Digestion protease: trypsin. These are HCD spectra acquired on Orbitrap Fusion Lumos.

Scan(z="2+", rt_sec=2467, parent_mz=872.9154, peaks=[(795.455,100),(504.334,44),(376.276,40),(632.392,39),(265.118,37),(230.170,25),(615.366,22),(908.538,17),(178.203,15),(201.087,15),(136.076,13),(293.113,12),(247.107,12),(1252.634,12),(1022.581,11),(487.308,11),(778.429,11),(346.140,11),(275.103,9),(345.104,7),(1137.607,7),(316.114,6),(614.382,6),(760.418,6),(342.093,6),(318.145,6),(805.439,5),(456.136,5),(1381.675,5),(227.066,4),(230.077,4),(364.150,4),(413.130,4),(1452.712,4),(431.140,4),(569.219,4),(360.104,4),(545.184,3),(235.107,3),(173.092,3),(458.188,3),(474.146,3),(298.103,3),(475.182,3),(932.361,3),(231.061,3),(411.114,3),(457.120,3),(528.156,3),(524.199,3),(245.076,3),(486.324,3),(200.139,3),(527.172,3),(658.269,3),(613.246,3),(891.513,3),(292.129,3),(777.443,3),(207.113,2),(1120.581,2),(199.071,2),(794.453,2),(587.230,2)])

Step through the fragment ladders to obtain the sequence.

The 2+ precursor ion, m/z 872.9154, has neutral mass 1743.816 Da.

y ladder as read from the C-terminus, with water plus a proton (19.018) as the base:
y1 376.276: +357.258 = K(+229.16)
y2 504.334: +128.058 = Q
y3 632.392: +128.058 = Q
y4 795.455: +163.063 = Y
y5 908.538: +113.083 = L/I
y6 1022.581: +114.043 = N
y7 1137.607: +115.026 = D
y8 1252.634: +115.027 = D
y9 1381.675: +129.041 = E
y10 1452.712: +71.037 = A
Interval from the last y ion to the full peptide (MH+): 292.11 = a gap that may be E + Y (this step gives no order)

b ions: N-terminus first, starting mass one proton (1.007):
b2 293.113: +292.106 = a gap that may be E + Y (this step gives no order)
b3 364.150: +71.037 = A

Together the steps give <292.106>AEDDNLYQQK[TMT6plex], with each open stretch written as its mass. Leu and Ile weigh the same, so both are written L.

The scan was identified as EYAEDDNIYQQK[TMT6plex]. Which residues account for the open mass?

292.106 = EY (calculated 292.106)
Calculated mass 1743.815 Da; observed 1743.816 Da.

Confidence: very strong
Assigned peaks: 136.076 = imm(Y) | 173.092 = AE-CO internal | 201.087 = AE internal | 207.113 = YA-CO internal | 227.066 = ED-H2O internal | 230.077 = DN internal | 230.170 = intact tag | 231.061 = DD internal | 235.107 = YA internal | 245.076 = ED internal | 265.118 = a2+ | 275.103 = b2-H2O+ | 292.129 = YQ internal | 293.113 = b2+ | 298.103 = AED-H2O internal | 316.114 = AED internal | 342.093 = EDD-H2O internal | 345.104 = DDN internal | 346.140 = b3-H2O+ | 360.104 = EDD internal | 364.150 = b3+ | 376.276 = y1+ | 431.140 = AEDD internal | 458.188 = DDNI internal | 474.146 = EDDN internal | 475.182 = b4-H2O+ | 486.324 = y2-H2O+ | 487.308 = y2-NH3+ | 504.334 = y2+ | 614.382 = y3-H2O+ | 615.366 = y3-NH3+ | 632.392 = y3+ | 777.443 = y4-H2O+ | 778.429 = y4-NH3+ | 795.455 = y4+ | 891.513 = y5-NH3+ | 908.538 = y5+ | 932.361 = b8-H2O+ | 1022.581 = y6+ | 1120.581 = y7-NH3+ | 1137.607 = y7+ | 1252.634 = y8+ | 1381.675 = y9+ | 1452.712 = y10+